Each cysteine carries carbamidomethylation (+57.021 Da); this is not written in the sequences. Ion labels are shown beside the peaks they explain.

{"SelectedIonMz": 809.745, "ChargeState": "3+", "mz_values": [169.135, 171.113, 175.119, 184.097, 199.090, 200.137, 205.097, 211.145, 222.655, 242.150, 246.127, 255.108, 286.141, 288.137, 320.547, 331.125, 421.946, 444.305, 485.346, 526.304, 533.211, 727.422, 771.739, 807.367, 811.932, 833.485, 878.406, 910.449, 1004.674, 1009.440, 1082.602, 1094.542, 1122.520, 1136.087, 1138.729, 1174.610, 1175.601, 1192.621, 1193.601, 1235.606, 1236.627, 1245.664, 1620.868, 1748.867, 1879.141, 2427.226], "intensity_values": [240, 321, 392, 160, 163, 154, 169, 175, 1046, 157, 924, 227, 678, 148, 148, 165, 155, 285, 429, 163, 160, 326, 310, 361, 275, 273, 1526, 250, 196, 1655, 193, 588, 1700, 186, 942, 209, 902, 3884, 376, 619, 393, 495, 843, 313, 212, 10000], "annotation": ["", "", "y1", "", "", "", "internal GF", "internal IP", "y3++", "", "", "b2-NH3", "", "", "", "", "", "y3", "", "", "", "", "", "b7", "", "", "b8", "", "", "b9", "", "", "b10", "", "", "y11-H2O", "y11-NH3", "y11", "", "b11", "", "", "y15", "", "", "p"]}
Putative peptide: DRISGYDAMIIPGGFAFGDRLR
Estimated confidence: fairly high
Modifications: none
Explained intensity: 72%
Backbone bonds with an ion: 7 of 21
From protein: Phosphoribosylformylglycinamidine synthase subunit PurQ (purQ, A0A060HGZ6)
Protein positions: 37-58
Protein's organism: Nitrososphaera viennensis
Measured neutral mass: 2426.213 Da

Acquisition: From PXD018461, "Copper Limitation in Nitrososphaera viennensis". Organism: Nitrososphaera viennensis EN76. Recorded for this sample: strain: EN76; material: cells; treatment: copper limitation (TETA chelator); time: 13 days; extract: TRIzol protein extract. The proteins had been digested by trypsin. Which instrument? Q Exactive Plus. Where isotope peaks gave a fragment's charge, it was converted to its singly charged m/z.